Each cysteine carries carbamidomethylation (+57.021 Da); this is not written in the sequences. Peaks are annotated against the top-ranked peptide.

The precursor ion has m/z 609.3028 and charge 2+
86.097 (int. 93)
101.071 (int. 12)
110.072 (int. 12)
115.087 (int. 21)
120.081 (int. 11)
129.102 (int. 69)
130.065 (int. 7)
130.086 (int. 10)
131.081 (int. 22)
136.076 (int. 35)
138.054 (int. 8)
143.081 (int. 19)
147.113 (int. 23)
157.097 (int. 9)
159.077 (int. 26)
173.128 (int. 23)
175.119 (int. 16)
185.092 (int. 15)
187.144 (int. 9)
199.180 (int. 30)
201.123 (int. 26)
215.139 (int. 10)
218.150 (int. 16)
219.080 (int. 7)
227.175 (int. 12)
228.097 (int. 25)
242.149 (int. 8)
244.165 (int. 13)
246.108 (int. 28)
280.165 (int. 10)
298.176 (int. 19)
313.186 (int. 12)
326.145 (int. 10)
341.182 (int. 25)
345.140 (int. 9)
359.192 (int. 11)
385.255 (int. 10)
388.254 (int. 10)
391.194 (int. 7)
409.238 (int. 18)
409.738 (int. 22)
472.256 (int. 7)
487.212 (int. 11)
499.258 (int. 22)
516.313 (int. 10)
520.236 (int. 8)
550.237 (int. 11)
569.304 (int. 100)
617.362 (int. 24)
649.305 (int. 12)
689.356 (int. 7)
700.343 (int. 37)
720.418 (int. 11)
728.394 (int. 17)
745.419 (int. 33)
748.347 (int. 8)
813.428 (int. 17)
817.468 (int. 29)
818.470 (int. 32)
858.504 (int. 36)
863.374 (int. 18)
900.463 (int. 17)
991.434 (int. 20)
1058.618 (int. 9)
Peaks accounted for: y1 (147.113), y2 (244.165), y5 (472.256), y6 (569.304), y7 (700.343), y8 (813.428), y9 (900.463), y10^2+ (499.258), b6 (649.305), y1-18 (129.102), y1-17 (130.086), y3-17 (341.182), int. PSL-18 (280.165), int. PSL (298.176), int. PGGN (326.145), imm. L/I (86.097), imm. Y (136.076)
Best hit: YGPSLMPGGNPK
Estimated confidence: near certain
Formula: C54H84N14O16S | Calculated monoisotopic mass: 1216.5910 Da | Share of listed intensity explained: 41% | Cleavages seen: 8 of 11 | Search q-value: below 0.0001 | From protein: 6-phosphogluconate dehydrogenase, decarboxylating (100120510, A0A7M7GBH5) | Organism: Nasonia vitripennis | Order not fixed by the main ion series: Y1-G2, G8-N10
Looks chimeric with: SASLLQTQGIAK, 2+, precursor 608.85. Ions: b2 (159.077), y2 (218.150), b3 (246.108), b4 (359.192), y4 (388.254), y5 (516.313), y6 (617.362), y7 (745.419), y8 (858.504), y10 (1058.618)

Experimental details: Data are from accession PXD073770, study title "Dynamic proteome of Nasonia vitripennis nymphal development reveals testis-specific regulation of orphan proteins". Sampled organism(s): Nasonia vitripennis. Proteins were digested with trypsin. Instrument = Q Exactive HF.